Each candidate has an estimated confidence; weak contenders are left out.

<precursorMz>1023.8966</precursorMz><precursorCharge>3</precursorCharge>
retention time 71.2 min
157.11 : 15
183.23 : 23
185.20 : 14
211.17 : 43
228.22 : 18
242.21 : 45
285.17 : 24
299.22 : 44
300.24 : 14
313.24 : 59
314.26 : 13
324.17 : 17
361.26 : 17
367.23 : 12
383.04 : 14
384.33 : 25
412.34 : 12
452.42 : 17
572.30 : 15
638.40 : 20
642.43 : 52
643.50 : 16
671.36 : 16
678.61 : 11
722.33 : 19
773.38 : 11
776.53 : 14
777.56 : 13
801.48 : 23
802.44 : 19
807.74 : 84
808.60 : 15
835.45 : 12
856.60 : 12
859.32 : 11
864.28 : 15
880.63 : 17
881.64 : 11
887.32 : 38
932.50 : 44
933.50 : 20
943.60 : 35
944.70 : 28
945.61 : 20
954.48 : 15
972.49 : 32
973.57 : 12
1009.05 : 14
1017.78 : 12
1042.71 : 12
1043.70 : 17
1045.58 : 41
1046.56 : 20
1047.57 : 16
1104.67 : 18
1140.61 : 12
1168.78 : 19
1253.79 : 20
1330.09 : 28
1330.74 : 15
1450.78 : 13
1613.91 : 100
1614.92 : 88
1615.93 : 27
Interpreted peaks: [(361.26, "y3 +TLK"), (642.43, "y6 +PAI"), (856.60, "y8 +TL"), (943.60, "y9 +S"), (1042.71, "y10 +V"), (1613.91, "y14"), (807.74, "y14^2"), (864.28, "y15^2 +I"), (1330.09, "y23^2"), (185.20, "b2 +AI"), (242.21, "b3 +G"), (313.24, "b4 +A"), (412.34, "b5 +V"), (157.11, "a2"), (285.17, "a4"), (643.50, "y6 13C"), (1614.92, "y14 13C")]
ID: AIGAVPLIQGEYMIPC[Carbamidomethyl]EK[Carbamidomethyl]VSTLPAITLK (35%)
Observed mass: 3068.668 Da

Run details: Source organism: Homo sapiens. Enzyme used for proteolysis: trypsin. Data were collected with HCD fragmentation on Orbitrap Fusion. Fragment tolerance: 0.5 m/z.